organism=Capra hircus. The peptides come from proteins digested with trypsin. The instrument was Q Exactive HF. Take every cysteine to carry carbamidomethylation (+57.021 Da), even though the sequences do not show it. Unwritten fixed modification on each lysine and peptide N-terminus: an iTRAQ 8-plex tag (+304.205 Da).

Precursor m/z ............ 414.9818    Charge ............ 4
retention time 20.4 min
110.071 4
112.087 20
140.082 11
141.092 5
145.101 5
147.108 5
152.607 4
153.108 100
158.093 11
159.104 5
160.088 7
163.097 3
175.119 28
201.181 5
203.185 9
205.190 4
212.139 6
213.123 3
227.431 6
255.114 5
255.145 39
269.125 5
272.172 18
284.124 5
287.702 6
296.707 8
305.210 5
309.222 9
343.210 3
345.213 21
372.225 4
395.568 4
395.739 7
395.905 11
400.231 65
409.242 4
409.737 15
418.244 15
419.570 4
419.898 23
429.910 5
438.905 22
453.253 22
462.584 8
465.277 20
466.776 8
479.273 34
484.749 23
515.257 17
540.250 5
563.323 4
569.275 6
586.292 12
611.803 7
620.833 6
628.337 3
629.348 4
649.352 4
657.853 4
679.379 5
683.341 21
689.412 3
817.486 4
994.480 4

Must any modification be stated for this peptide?
No, nothing to report.

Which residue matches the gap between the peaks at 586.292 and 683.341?
The separation is 97.049, consistent with proline (P) at residue mass 97.053.

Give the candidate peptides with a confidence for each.
IRDERPADGAPR (firm, 99%)

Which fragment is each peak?
ion	m/z
y4	400.231
y2-NH3	255.145
b5-NH3^2	479.273
y1	175.119
b8^3	419.898
y9^2	484.749
b9^3	438.905
b3^2	345.213
y7	683.341
Imm-R-NH3	112.087
y2	272.172
y5	515.257
b4^2	409.737
y6	586.292
y1-NH3	158.093
b10^3	462.584
y11-NH3^2	611.803
b8-NH3^2	620.833
b2^2	287.702
y6-NH3	569.275
whole tag	305.210
int. PAD	284.124
b9^2	657.853
b8^2	629.348
b7-NH3^2	563.323
b9-NH3^2	649.352
b3	689.412
y3	343.210